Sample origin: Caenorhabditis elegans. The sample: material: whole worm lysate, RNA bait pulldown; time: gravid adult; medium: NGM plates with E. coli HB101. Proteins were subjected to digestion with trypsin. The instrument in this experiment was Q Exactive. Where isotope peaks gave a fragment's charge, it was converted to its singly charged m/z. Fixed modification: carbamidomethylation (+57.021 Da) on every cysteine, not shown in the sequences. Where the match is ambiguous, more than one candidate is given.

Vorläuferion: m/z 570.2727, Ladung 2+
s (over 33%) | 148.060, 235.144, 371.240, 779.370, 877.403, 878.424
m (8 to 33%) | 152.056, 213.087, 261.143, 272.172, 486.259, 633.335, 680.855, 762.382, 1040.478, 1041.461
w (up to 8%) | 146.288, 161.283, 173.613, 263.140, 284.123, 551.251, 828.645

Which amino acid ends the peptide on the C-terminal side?
Arginine, R.

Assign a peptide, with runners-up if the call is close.
  VYDEFDVPR (0.99)

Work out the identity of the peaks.
272.17 -> y2, 371.24 -> y3, 486.26 -> y4, 633.34 -> y5, 762.38 -> y6, 877.40 -> y7, 1040.48 -> y8, 263.14 -> b2, 235.14 -> a2

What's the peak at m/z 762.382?
Ion y6 is the peak at m/z 762.382: the last 6 residues (EFDVPR), charge 1+.

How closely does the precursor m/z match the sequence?
Calculation gives m/z 570.2720, hence an error of +1.2 ppm.

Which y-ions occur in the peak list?
y2, y3, y4, y5, y6, y7 and y8.

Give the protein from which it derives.
FIP (Fungus-Induced Protein) Related (CELE_ZK813.3, Q23604), residues 57 to 65.